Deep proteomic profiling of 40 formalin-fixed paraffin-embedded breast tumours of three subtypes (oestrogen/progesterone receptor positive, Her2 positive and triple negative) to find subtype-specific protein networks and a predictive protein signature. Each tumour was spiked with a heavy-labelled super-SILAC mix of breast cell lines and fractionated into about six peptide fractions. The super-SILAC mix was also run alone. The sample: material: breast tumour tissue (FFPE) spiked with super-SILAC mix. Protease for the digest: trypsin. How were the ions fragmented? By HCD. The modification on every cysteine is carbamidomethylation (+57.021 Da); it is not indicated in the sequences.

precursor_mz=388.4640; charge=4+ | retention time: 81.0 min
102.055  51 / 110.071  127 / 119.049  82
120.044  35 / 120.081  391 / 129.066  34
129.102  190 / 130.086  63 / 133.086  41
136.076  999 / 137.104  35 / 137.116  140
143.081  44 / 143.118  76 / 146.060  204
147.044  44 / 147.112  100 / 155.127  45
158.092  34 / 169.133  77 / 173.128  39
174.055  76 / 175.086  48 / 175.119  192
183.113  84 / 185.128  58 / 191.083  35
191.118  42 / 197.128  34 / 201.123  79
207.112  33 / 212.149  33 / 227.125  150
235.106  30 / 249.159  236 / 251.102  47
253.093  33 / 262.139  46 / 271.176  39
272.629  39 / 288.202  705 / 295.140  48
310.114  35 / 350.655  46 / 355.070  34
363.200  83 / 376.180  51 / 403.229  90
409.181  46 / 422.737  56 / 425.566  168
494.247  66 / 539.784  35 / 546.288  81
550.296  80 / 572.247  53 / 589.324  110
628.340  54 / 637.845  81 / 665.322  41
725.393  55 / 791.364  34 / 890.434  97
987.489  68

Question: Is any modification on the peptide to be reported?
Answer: No, nothing to report.

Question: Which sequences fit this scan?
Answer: YLPVRKEDFDLR
P(correct): 0.99

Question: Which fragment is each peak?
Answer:
* 102.06 = immonium E
* 120.08 = immonium F
* 136.08 = immonium Y
* 158.09 = y1-NH3
* 169.13 = int(PV-CO)
* 175.12 = y1
* 197.13 = int(PV)
* 249.16 = a2
* 271.18 = y2-NH3
* 288.20 = y2
* 403.23 = y3
* 425.57 = y10^3+
* 539.78 = y8^2+
* 550.30 = y4
* 589.32 = y9^2+
* 637.85 = y10^2+
* 665.32 = y5
* 725.39 = int(PVRKED)

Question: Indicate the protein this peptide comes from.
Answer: Pleckstrin homology-like domain family B member 2 (PHLDB2, Q86SQ0), residues 1112 to 1123.

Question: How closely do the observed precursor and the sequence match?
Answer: We calculate m/z 388.4636, so the error is +1.0 ppm.